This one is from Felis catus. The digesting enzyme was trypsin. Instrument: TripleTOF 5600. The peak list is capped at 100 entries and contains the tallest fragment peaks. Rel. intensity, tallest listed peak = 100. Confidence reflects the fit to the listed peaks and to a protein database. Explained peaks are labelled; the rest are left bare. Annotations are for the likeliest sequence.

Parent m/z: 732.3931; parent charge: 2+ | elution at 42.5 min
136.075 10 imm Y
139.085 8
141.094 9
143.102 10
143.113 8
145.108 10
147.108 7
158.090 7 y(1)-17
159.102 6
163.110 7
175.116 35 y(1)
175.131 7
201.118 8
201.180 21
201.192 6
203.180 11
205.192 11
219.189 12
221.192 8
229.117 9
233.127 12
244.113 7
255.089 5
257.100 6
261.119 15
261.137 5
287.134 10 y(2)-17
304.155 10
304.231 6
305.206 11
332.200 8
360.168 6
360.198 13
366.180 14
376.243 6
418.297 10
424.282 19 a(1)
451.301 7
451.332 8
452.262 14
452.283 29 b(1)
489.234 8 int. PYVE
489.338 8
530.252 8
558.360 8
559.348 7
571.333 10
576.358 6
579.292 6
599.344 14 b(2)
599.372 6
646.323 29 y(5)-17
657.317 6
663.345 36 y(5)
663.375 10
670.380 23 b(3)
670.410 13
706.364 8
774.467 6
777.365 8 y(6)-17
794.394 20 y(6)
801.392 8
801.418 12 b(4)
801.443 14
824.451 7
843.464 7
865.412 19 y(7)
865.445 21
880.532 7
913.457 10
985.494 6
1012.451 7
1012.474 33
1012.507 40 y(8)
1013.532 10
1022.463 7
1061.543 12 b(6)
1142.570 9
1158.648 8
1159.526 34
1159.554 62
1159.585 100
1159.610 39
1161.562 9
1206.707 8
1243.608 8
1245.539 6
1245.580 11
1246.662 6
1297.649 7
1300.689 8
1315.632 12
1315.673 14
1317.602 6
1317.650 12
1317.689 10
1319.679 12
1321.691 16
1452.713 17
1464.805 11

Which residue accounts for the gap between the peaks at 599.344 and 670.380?
The interval measures 71.036 and matches alanine (A), residue mass 71.037.

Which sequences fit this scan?
[+304.2054]-FFAMPYVER
Probability: 90%
Close rivals: none close

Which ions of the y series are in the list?
y1, y5, y6, y7 and y8.

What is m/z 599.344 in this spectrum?
The m/z 599.344 peak is b(2), meaning the first 2 residues (FF), charge 1+.

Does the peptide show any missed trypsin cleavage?
No missed cleavages.

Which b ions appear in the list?
b1, b2, b3, b4 and b6.